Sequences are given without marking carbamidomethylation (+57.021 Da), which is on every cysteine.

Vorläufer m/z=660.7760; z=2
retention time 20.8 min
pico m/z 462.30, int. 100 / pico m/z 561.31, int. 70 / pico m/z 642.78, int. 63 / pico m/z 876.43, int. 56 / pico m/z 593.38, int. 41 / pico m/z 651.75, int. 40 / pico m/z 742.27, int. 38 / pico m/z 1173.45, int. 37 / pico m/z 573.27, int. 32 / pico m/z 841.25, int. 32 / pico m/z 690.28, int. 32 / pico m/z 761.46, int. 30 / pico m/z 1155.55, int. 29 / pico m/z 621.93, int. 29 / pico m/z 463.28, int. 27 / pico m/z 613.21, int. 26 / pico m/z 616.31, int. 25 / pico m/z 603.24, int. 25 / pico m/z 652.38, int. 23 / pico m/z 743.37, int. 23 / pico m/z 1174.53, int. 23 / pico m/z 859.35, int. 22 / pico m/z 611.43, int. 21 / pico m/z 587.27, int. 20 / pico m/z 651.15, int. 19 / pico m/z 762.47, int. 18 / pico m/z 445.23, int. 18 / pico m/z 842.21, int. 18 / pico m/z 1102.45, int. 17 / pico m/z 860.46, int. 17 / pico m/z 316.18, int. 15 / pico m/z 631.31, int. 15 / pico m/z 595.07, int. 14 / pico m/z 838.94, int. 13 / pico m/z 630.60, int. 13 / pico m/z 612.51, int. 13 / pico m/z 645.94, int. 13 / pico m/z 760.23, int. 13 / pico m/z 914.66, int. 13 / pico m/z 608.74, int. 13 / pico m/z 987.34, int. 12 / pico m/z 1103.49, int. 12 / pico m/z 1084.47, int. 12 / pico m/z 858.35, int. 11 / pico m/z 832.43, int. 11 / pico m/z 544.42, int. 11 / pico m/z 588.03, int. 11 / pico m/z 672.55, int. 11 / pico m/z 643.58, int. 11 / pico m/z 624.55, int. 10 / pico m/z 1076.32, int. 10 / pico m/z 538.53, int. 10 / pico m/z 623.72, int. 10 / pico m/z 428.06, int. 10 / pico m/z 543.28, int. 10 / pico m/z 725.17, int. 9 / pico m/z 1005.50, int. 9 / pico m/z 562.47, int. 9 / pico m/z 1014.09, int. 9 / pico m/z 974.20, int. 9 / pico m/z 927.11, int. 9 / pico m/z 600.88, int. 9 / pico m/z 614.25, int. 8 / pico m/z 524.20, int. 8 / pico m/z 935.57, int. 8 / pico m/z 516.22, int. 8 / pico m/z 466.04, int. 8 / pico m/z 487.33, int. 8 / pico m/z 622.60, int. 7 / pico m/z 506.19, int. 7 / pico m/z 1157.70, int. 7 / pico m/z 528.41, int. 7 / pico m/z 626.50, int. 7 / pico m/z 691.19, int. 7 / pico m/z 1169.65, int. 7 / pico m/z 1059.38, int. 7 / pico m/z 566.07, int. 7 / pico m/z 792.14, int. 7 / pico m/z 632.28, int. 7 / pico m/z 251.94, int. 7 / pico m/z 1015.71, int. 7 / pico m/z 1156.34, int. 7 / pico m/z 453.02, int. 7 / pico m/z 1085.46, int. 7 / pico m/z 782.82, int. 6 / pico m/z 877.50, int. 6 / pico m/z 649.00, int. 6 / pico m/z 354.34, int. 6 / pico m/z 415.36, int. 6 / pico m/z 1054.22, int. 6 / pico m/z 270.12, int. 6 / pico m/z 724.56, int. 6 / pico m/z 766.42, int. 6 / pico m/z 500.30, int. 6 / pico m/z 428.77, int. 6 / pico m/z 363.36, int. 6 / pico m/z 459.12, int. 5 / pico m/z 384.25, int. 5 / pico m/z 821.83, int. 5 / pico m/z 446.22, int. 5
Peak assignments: y4 (462.30); y5 +V (561.31); y6 +E (690.28); y7 +A (761.46); y8 +D (876.43); y9 +E (1005.50); y10 +A (1076.32); b3 +EDA (316.18); b4 +E (445.23); b6 +DA (631.31); b7 +E (760.23); b8 +V (859.35); b9 +K (987.34); b10 +D (1102.45); b11 +A (1173.45); y10-17 (1059.38); b6-18 (613.21); b7-18 (742.27); b8-18 (841.25); b10-18 (1084.47); b11-18 (1155.55); parent-18(2+) (651.75); b4 M+1 (446.22); y4 M+1 (463.28); y5 M+1 (562.47); b6-18 M+1 (614.25); b6 M+1 (632.28); y6 M+1 (691.19); b7-18 M+1 (743.37); y7 M+1 (762.47); b8-18 M+1 (842.21); y8 M+1 (877.50); b10 M+1 (1103.49); b11 M+1 (1174.53)
Interpretation: EDAEDAEVKDAE (99%)
Modifications: none
Formula: C52H81N13O27
Error: +0.7 ppm
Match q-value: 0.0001
Protein match: Phasin family protein (B2M23_01605, A0AAC9QRB7)
Precursor neutral mass: 1319.537 Da
Order taken from the database: E1-D2

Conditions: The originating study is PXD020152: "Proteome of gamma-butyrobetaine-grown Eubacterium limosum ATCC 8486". Sampled organism(s): Eubacterium limosum. Sample conditions: strain: ATCC 8486; genome: CP019962.1; material: cells; treatment: gamma-butyrobetaine as growth substrate; dose: 50 mM; medium: defined anaerobic low salt medium. The protease here was trypsin. The measurements were made on Orbitrap Fusion. Expect fragment mass errors of up to 0.5 m/z.